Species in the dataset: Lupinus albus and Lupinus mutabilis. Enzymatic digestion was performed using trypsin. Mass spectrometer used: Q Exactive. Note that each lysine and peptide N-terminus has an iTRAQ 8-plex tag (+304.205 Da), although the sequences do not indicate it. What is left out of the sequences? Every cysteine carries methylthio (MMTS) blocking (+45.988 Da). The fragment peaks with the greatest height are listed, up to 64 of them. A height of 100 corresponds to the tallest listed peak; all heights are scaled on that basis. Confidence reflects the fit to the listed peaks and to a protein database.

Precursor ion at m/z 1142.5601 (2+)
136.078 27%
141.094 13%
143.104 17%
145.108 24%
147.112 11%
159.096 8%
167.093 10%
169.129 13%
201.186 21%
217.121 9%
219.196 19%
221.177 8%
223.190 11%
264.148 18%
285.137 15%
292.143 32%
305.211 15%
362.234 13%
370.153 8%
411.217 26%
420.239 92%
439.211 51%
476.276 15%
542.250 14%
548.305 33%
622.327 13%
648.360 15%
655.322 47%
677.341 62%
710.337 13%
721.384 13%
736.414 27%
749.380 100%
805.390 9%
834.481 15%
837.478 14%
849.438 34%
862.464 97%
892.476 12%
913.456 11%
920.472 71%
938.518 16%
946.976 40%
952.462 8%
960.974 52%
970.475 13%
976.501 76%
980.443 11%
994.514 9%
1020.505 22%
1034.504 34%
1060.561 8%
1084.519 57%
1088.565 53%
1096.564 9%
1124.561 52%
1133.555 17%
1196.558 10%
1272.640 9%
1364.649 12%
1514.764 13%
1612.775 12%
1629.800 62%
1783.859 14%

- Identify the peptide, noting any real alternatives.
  {"GNSTSNAPAPAIEDPGHFPT": "99%"}

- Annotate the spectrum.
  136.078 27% unknown
141.094 13% unknown
143.104 17% unknown
145.108 24% unknown
147.112 11% unknown
159.096 8% unknown
167.093 10% unknown
169.129 13% unknown
201.186 21% unknown
217.121 9% y2+
219.196 19% unknown
221.177 8% unknown
223.190 11% unknown
264.148 18% unknown
285.137 15% unknown
292.143 32% unknown
305.211 15% cleaved tag
362.234 13% b1+
370.153 8% unknown
411.217 26% unknown
420.239 92% unknown
439.211 51% unknown
476.276 15% b2+
542.250 14% y10++
548.305 33% unknown
622.327 13% unknown
648.360 15% unknown
655.322 47% y6+
677.341 62% unknown
710.337 13% y14++
721.384 13% unknown
736.414 27% unknown
749.380 100% unknown
805.390 9% unknown
834.481 15% unknown
837.478 14% unknown
849.438 34% unknown
862.464 97% unknown
892.476 12% unknown
913.456 11% unknown
920.472 71% unknown
938.518 16% unknown
946.976 40% unknown
952.462 8% b17-NH3++
960.974 52% b17++
970.475 13% unknown
976.501 76% unknown
980.443 11% unknown
994.514 9% unknown
1020.505 22% unknown
1034.504 34% b18++
1060.561 8% unknown
1084.519 57% unknown
1088.565 53% unknown
1096.564 9% unknown
1124.561 52% unknown
1133.555 17% precursor-H2O++
1196.558 10% unknown
1272.640 9% b11+
1364.649 12% unknown
1514.764 13% b13+
1612.775 12% b14-NH3+
1629.800 62% b14+
1783.859 14% b16+

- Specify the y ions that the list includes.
  y2, y6, y10 and y14.

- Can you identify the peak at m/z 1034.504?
  At m/z 1034.504: b18++, corresponding to the first 18 residues (GNSTSNAPAPAIEDPGHF), charge 2+.

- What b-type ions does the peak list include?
  b1, b2, b11, b13, b14, b16, b17 and b18.